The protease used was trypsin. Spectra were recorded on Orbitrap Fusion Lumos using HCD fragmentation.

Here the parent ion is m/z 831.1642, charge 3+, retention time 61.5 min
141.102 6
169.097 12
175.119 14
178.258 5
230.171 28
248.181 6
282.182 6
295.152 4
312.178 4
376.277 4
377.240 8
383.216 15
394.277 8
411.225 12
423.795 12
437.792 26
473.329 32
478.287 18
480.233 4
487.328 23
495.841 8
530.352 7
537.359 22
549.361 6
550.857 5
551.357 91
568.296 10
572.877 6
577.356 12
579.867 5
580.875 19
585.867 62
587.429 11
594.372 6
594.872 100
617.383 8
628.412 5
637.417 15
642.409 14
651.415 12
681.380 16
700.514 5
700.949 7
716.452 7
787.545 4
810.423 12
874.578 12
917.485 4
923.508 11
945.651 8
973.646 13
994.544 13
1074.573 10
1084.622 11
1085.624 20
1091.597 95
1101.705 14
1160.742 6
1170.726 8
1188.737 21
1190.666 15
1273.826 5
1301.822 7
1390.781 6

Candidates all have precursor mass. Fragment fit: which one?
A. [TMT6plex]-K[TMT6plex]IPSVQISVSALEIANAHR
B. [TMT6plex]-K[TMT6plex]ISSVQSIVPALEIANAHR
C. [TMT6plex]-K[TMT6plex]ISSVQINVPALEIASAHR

Choice B ([TMT6plex]-K[TMT6plex]ISSVQSIVPALEIANAHR).

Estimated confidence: 0.99
Marked peaks: internal PA-28 = 141.10 | internal PA = 169.10 | y(1) = 175.12 | tag ion = 230.17 | internal PAL = 282.18 | y(2)-17 = 295.15 | y(2) = 312.18 | y(3) = 383.22 | b(3)^2+ = 394.28 | internal PALE = 411.23 | b(4)^2+ = 437.79 | y(4)-17 = 480.23 | b(5)^2+ = 487.33 | b(6)^2+ = 551.36 | y(5) = 568.30 | b(7)-18^2+ = 585.87 | b(1) = 587.43 | b(7)^2+ = 594.87 | b(8)-18^2+ = 642.41 | b(8)^2+ = 651.42 | y(6) = 681.38 | b(2) = 700.51 | b(9)^2+ = 700.95 | b(3) = 787.55 | y(7) = 810.42 | b(4) = 874.58 | y(8) = 923.51 | a(5) = 945.65 | b(5) = 973.65 | y(9) = 994.54 | y(10)-17 = 1074.57 | y(10) = 1091.60 | b(6) = 1101.71 | a(7) = 1160.74 | b(7)-18 = 1170.73 | b(7) = 1188.74 | y(11) = 1190.67 | a(8) = 1273.83 | b(8) = 1301.82 | y(13) = 1390.78
Likely also present: [TMT6plex]-FTVPGVDVSGPK[TMT6plex] (2+, m/z 830.99): y(1) = 376.28 | y(2) = 473.33 | b(2) = 478.29 | y(3) = 530.35 | b(3) = 577.36 | y(4) = 617.38 | y(5) = 716.45 | y(9) = 1084.62